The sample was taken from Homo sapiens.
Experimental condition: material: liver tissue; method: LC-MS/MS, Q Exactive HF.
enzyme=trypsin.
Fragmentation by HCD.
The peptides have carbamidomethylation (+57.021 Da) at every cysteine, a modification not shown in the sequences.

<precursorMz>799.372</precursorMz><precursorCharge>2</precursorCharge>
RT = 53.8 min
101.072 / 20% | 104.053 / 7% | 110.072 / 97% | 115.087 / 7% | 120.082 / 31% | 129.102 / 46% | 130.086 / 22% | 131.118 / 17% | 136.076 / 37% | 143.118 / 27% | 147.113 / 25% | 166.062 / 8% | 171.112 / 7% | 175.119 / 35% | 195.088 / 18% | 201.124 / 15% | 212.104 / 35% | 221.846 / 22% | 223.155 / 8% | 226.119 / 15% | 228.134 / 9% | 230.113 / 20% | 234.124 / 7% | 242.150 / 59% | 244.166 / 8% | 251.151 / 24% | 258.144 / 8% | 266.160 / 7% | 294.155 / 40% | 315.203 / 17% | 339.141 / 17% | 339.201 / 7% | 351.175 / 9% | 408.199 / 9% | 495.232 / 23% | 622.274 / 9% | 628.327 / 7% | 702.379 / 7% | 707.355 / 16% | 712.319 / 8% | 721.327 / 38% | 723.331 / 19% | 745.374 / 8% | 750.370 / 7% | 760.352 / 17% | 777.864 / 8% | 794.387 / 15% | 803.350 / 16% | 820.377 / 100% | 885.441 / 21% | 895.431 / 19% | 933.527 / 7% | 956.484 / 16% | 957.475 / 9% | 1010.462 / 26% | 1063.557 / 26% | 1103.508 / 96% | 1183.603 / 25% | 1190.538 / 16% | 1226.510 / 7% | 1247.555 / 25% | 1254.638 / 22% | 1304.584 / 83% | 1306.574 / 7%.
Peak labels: 101.07 imm Q, 110.07 imm H, 129.10 a_1, 136.08 imm Y, 175.12 y_1, 195.09 int(HG), 266.16 a_2, 294.16 b_2, 339.14 int(HGGS), 351.18 b_3, 408.20 b_4, 495.23 b_5, 622.27 b_11-NH3++, 712.32 b_12++, 721.33 y_12++, 723.33 y_5, 760.35 b_7-H2O, 803.35 y_6-NH3, 820.38 y_6, 1103.51 y_8, 1190.54 y_9, 1247.56 y_10, 1304.58 y_11
Match: (carb)-LHGGSPWPPCQYR
Estimated probability: 99%
Competing matches: none
Modified residues: carbamylation on the N-terminus
Formula: C71H100N22O19S
Theoretical neutral mass: 1596.7256 Da
Intensity explained: 54%
Protein match: Angiogenin (ANG, P03950)
Protein positions: 107-119
Precursor neutral mass: 1596.729 Da
Order taken from the database: P6-W7, P9-Y12